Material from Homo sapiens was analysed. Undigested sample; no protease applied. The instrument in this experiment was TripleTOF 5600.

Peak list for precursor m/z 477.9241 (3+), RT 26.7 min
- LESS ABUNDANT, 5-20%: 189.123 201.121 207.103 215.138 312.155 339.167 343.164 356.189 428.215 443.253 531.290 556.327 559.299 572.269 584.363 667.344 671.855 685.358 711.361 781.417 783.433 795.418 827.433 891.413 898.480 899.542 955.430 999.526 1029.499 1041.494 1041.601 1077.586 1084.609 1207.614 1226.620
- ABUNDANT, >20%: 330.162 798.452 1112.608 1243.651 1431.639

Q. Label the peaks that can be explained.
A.
189.123  y2 +VA
215.138  b2 +LT
330.162  b3 +D
443.253  b4 +L
685.358  b6 +NQ
798.452  b7 +I
1041.601  b9 +KD
1112.608  b10 +A
1243.651  b11 +M
671.855  b12²⁺ +V
1084.609  y10-H2O
312.155  b3-H2O
667.344  b6-H2O
781.417  b7-NH3
1226.620  b11-NH3
343.164  int DLN
356.189  int LNQ

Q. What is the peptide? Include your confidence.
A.
#1 LTDLNQIKDAMVA [0.99]